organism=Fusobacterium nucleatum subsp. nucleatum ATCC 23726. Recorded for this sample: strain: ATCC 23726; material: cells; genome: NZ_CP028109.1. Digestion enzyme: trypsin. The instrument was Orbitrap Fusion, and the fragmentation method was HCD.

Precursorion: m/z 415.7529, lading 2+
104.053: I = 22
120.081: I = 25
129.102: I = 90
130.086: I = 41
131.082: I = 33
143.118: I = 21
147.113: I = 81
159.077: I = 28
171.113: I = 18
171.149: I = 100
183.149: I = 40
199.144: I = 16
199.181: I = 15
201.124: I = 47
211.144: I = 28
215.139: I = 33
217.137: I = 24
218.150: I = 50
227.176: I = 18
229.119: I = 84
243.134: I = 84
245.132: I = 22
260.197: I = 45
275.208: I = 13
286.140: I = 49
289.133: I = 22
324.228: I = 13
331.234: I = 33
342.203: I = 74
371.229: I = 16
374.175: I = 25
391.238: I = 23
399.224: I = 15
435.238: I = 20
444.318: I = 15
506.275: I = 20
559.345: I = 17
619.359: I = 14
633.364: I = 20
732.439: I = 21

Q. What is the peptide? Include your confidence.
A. TGLDILAK
Confidence in the match: 99%

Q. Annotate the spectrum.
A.
ion	m/z
y1-H2O	129.102
y1	147.113
int LDI	342.203
y2	218.150
int GLD	286.140
y2-NH3	201.124
y1-NH3	130.086
a2	131.082
y3	331.234
b2	159.077
y5	559.345
y4	444.318
int GLDI	399.224